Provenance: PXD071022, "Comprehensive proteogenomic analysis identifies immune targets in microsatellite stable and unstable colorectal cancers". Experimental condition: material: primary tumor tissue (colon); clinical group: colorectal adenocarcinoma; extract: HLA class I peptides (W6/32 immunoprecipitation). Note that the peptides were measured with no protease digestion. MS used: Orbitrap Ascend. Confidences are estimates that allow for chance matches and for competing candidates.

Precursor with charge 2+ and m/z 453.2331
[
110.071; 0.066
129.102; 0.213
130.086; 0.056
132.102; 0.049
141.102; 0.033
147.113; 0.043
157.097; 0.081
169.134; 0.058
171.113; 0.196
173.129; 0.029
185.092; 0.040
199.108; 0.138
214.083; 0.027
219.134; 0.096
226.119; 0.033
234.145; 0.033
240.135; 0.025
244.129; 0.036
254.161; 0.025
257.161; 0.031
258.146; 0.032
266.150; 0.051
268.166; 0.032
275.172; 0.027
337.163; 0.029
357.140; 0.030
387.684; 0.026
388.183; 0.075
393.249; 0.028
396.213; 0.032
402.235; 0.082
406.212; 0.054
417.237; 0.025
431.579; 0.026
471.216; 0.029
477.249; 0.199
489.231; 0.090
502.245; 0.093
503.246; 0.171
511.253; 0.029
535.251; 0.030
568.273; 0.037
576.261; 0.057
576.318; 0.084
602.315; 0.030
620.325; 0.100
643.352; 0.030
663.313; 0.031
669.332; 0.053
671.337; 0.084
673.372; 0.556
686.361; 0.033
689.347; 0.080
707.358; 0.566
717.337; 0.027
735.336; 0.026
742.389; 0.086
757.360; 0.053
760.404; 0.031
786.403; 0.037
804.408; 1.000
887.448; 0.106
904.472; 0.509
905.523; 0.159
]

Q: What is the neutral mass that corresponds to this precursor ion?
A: 904.452 Da, which is the difference m/z − 1.00728 multiplied by 2.

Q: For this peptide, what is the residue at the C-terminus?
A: It is leucine or isoleucine (L/I).

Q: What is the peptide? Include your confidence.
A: TPSGDKTSL
Confidence in the match: very strong, 99%

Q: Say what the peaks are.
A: y1 132.102; a2 171.113; b2 199.108; y2 219.134; a3 258.146; internal PSGD 357.140; b8++ 387.684; internal SGDK 388.183; b6-H2O 568.273; y6-H2O 602.315; y6 620.325; y7-H2O 689.347; y7 707.358; y8-H2O 786.403; y8 804.408

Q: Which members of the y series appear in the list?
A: y1, y2, y6, y7 and y8.

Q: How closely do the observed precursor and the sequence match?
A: The calculated m/z is 453.2324, so the error is +1.6 ppm.

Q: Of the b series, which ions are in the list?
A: b2 and b8.

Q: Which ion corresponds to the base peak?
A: The m/z 804.408 peak is y8, meaning the last 8 residues (PSGDKTSL), charge 1+.